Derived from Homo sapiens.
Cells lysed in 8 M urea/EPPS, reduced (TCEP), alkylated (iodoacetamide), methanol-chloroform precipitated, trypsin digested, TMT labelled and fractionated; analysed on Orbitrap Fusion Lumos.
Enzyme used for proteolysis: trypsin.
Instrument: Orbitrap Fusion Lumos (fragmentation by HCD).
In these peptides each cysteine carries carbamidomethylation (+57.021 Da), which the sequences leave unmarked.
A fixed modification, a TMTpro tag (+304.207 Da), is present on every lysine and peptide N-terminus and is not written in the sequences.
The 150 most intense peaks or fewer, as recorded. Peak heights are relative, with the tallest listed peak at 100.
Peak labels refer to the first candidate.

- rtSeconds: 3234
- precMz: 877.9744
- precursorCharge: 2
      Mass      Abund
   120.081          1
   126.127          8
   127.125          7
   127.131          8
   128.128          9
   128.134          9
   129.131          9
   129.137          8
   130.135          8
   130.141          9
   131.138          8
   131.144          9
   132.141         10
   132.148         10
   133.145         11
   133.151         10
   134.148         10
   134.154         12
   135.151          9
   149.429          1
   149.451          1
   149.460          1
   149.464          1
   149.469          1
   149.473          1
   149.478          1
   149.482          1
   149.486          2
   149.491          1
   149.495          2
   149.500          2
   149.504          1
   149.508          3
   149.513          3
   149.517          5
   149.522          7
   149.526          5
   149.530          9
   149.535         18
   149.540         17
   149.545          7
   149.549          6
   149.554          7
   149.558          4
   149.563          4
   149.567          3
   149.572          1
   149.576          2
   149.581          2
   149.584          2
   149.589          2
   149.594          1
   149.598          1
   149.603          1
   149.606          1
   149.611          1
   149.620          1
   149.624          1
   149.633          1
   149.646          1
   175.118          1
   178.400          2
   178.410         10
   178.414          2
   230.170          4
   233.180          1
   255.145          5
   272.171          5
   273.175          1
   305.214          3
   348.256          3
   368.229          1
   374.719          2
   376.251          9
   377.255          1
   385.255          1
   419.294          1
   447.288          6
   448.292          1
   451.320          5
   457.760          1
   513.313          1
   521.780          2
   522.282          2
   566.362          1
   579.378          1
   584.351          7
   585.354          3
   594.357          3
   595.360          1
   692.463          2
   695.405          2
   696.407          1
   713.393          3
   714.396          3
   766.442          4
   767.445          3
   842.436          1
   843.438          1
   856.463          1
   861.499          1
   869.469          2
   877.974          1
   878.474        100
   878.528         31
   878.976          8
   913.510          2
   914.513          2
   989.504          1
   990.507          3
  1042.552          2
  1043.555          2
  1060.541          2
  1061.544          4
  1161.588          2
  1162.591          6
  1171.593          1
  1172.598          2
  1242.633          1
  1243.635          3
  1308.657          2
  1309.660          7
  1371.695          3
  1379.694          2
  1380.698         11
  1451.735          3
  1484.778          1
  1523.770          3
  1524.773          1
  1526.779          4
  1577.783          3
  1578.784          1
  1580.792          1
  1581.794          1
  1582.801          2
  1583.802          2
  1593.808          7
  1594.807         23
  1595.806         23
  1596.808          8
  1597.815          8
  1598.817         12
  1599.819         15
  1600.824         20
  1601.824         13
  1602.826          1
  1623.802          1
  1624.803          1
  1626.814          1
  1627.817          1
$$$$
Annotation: imm(F) at 120.081; tag reporter at 126.127; tag reporter at 127.125; tag reporter at 127.131; tag reporter at 128.128; tag reporter at 128.134; tag reporter at 129.131; tag reporter at 129.137; tag reporter at 130.135; tag reporter at 130.141; tag reporter at 131.138; tag reporter at 131.144; tag reporter at 132.141; tag reporter at 132.148; tag reporter at 133.145; tag reporter at 133.151; tag reporter at 134.148; tag reporter at 134.154; tag reporter at 135.151; y1 at 175.118; y2-NH3 at 255.145; y2 at 272.171; y2+i at 273.175; cleaved tag at 305.214; a1 at 348.256; y3-NH3 at 368.229; b1 at 376.251; b1+i at 377.255; y3 at 385.255; a2 at 419.294; b2 at 447.288; b2+i at 448.292; y4 at 513.313; a3 at 566.362; y5 at 584.351; y5+i at 585.354; b3 at 594.357; b3+i at 595.360; b4 at 695.405; b4+i at 696.407; y6 at 713.393; y6+i at 714.396; b5 at 766.442; b5+i at 767.445; y7 at 842.436; y7+i at 843.438; prec²⁺ at 877.974; b6 at 913.510; b6+i at 914.513; y8 at 989.504; b7 at 1042.552; b7+i at 1043.555; y9 at 1060.541; y10 at 1161.588; b8 at 1171.593; b9 at 1242.633; y11 at 1308.657; y12 at 1379.694
Proposed sequence: AAFTAFEEAQLPR
ID confidence: confident, 99%
Elemental formula: C74[13C]7H124N18[15N]2O23
Error: +1.1 ppm
Intensity explained: 34%
Bond coverage: 12 of 12
Source protein: Coiled-coil domain-containing protein 124 (CCDC124, Q96CT7)
Measured neutral mass: 1753.934 Da